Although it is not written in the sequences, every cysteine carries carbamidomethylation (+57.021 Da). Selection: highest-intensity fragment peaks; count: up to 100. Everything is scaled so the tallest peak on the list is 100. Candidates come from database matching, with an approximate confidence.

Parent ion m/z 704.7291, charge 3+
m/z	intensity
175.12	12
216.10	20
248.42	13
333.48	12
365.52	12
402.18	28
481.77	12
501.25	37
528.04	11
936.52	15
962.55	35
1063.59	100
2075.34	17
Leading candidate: KIAMHGLANITGGSFTKLPR
ID confidence: tentative, 60%
Lower-ranked matches: none of these [tentative, 40%]
Labelled peaks: 175.12 (y1), 216.10 (int. TGG), 481.77 (y9²⁺), 936.52 (b9), 962.55 (y9), 1063.59 (y10)

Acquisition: The sample analysed here came from Nitrososphaera viennensis EN76. The sample was digested using trypsin. Note that the instrument was Q Exactive Plus. Where isotope peaks gave a fragment's charge, it was converted to its singly charged m/z.